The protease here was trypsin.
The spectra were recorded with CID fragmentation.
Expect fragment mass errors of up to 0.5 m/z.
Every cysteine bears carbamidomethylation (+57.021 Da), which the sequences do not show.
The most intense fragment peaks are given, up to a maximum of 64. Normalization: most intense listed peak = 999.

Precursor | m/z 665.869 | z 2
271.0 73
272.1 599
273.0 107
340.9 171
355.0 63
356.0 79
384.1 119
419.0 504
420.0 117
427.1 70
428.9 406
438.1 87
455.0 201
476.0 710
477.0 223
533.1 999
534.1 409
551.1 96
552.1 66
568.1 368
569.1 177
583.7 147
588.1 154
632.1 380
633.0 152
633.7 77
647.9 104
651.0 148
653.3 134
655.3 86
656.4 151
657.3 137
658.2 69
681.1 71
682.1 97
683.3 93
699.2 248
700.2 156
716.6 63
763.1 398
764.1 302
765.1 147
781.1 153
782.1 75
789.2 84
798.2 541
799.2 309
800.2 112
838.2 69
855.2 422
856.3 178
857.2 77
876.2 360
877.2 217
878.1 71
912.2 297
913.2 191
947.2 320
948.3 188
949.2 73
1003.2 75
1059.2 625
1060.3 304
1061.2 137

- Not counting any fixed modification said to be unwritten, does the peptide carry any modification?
  The answer is no.

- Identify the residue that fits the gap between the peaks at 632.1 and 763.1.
  The peaks are 131.0 apart, matching methionine (M) with residue mass 131.0.

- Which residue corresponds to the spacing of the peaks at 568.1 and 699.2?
  A difference of 131.1 is observed; it matches methionine (M), residue mass 131.0.

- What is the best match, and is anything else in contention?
  1. GVNIAIMVGGFPR, 0.99

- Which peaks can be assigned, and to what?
  b3+ 271.0
y2+ 272.1
a4+ 356.0
b4+ 384.1
y3+ 419.0
y3+ 13C 420.0
a5+ 427.1
b5+ 455.0
y4+ 476.0
y4+ 13C 477.0
y5+ 533.1
y5+ 13C 534.1
b6-NH3+ 551.1
b6+ 568.1
b6+ 13C 569.1
y6+ 632.1
y6+ 13C 633.0
b7-H2O+ 681.1
b7-NH3+ 682.1
b7+ 699.2
y7+ 763.1
b8-NH3+ 781.1
b8-NH3+ 13C 782.1
b8+ 798.2
b8+ 13C 799.2
b9-NH3+ 838.2
b9+ 855.2
b9+ 13C 856.3
y8+ 876.2
y8+ 13C 877.2
b10+ 912.2
b10+ 13C 913.2
y9+ 947.2
y9+ 13C 948.3
b11+ 1059.2

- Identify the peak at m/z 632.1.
  Ion: y6+. m/z: 632.1. Corresponds to the last 6 residues (VGGFPR), charge 1+.

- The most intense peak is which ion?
  The signal at m/z 533.1 corresponds to y5+, namely the last 5 residues (GGFPR), charge 1+.

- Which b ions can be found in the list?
  b3, b4, b5, b6, b7, b8, b9, b10 and b11.

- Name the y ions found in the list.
  y2, y3, y4, y5, y6, y7, y8 and y9.